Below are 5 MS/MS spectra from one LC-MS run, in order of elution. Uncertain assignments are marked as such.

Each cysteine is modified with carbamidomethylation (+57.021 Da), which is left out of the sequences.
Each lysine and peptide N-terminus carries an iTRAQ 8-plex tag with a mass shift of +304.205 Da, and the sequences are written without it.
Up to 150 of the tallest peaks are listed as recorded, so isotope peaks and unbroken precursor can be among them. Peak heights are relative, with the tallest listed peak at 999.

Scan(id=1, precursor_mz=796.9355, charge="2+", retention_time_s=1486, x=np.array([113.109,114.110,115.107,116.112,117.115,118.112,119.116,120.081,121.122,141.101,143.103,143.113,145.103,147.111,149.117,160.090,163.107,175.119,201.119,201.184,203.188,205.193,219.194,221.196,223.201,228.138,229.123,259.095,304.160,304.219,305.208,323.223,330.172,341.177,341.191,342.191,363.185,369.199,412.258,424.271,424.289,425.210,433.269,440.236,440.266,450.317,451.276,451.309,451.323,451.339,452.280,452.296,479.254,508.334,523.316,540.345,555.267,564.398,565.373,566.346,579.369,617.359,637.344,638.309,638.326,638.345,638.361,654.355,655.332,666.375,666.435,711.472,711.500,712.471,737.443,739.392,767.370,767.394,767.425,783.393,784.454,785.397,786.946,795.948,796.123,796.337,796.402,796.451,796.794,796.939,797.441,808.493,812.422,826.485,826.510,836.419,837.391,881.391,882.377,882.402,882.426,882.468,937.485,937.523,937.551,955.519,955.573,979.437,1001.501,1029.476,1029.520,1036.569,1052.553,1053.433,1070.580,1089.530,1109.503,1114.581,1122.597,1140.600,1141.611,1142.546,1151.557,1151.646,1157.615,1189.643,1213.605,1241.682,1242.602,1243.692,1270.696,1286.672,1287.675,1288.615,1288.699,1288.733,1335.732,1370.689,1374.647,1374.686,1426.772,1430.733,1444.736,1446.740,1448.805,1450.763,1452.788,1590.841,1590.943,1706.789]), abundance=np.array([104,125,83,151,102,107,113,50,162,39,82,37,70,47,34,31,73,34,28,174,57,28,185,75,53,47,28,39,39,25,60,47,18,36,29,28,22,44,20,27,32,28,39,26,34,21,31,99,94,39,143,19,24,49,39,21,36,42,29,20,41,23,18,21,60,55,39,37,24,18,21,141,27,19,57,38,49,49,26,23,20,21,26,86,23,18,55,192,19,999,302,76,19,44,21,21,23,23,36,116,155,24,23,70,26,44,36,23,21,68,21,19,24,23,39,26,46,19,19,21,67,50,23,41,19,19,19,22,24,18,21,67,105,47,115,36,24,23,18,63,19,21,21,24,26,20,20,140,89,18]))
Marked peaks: -
Leading candidate: no peptide assigned

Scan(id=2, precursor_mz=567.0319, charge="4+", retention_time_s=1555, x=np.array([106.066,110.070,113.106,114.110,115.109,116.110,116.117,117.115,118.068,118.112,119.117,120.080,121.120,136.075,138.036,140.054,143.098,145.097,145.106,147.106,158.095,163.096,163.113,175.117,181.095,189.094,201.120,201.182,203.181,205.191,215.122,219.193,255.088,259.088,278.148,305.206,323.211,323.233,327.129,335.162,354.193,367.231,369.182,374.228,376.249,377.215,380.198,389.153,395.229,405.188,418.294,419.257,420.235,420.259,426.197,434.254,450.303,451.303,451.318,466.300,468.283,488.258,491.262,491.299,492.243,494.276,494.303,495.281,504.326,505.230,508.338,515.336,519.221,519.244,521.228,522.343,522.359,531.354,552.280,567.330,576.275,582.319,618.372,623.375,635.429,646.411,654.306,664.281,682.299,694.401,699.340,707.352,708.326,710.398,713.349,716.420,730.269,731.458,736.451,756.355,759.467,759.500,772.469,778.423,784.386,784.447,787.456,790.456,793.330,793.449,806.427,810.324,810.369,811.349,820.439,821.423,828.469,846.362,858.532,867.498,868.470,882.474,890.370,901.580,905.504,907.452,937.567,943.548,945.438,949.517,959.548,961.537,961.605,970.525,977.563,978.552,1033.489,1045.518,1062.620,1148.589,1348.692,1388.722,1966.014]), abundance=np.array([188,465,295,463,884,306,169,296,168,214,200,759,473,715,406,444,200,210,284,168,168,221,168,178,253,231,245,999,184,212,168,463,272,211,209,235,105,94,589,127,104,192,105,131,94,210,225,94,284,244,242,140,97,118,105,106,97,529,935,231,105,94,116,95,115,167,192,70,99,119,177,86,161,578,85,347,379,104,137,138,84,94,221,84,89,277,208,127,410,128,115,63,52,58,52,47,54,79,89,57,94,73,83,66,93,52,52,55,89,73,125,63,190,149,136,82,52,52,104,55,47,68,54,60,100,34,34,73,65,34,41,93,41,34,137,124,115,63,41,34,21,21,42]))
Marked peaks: -
Leading candidate: no peptide assigned

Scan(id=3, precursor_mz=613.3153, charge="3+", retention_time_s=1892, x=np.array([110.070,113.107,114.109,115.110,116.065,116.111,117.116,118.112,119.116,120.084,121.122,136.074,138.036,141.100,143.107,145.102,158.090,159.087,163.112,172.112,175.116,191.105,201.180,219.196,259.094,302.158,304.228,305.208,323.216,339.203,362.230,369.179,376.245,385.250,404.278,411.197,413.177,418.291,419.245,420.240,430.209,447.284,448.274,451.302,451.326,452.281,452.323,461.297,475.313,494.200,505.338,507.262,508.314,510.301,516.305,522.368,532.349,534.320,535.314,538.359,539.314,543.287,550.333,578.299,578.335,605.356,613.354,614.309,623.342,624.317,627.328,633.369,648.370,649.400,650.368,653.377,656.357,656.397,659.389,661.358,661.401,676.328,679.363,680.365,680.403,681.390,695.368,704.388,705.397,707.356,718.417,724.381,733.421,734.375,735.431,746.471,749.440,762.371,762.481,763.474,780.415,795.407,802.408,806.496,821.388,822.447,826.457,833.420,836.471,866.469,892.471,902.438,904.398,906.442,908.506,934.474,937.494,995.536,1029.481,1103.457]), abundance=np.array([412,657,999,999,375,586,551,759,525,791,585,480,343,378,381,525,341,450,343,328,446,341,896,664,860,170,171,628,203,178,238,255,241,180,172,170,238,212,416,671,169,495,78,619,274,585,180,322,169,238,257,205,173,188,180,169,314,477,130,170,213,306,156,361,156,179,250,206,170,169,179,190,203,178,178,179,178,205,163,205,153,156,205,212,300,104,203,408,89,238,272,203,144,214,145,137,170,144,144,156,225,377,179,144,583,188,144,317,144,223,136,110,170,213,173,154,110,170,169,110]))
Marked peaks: -
Leading candidate: unidentified

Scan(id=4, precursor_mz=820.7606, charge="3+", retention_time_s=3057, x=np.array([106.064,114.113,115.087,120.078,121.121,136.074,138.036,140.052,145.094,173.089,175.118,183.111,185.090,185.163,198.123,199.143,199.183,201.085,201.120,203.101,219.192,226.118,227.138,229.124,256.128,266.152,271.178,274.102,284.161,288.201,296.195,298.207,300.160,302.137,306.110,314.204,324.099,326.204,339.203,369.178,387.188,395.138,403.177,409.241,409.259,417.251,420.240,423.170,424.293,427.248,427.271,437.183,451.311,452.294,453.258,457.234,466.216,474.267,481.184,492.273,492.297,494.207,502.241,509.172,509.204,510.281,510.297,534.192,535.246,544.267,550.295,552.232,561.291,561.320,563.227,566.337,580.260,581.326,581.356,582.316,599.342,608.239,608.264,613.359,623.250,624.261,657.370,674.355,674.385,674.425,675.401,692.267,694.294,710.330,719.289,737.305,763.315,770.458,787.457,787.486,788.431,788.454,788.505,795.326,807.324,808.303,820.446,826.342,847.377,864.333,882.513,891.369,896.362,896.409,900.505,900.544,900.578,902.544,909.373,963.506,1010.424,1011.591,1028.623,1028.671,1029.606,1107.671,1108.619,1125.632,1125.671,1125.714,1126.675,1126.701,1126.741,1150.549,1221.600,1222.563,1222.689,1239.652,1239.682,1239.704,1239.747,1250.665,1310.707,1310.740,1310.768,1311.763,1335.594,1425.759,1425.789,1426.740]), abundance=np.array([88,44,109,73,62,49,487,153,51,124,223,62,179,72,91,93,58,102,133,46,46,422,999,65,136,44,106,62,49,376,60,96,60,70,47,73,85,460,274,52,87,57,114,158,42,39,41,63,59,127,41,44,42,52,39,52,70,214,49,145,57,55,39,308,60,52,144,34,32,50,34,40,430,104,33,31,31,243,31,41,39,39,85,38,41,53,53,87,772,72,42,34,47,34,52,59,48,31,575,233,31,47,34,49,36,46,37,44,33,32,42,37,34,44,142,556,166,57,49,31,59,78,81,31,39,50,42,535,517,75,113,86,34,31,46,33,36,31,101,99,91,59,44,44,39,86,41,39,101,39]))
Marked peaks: -
Leading candidate: no peptide assigned

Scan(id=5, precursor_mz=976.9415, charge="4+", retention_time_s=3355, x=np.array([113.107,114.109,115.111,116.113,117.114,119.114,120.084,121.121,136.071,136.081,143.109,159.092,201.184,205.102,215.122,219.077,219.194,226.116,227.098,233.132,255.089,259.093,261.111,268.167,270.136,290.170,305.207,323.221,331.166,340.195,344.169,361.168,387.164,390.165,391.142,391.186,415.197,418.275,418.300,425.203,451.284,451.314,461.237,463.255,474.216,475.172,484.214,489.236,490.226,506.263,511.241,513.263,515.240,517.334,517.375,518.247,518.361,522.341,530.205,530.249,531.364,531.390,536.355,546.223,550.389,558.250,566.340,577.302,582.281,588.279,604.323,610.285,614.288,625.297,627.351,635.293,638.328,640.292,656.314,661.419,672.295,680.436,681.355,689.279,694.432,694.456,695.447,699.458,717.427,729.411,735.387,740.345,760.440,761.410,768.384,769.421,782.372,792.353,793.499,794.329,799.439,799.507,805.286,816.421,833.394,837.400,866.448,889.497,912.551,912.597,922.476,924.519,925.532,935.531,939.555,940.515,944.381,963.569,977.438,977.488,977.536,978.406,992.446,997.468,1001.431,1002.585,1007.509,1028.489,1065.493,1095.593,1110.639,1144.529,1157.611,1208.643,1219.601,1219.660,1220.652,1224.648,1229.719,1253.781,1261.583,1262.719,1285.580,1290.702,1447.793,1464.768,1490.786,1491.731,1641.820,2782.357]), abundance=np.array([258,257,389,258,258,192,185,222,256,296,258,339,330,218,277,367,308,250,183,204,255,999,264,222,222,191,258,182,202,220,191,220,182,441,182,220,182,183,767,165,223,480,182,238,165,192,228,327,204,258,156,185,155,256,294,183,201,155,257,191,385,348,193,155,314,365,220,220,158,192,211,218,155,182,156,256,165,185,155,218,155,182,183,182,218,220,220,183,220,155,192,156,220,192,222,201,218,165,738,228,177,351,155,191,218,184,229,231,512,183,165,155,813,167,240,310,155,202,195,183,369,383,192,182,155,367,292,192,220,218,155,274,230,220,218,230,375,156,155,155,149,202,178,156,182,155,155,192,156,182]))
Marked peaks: -
Leading candidate: not identified

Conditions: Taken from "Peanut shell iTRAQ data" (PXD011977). The biological source of the sample is Arachis hypogaea. Experimental condition: run type: fraction series; material: shell; extract: high-pH reversed-phase peptide fraction; itraq channels: mixed treatment conditions. Cleaved with trypsin. Instrument of acquisition: TripleTOF 5600.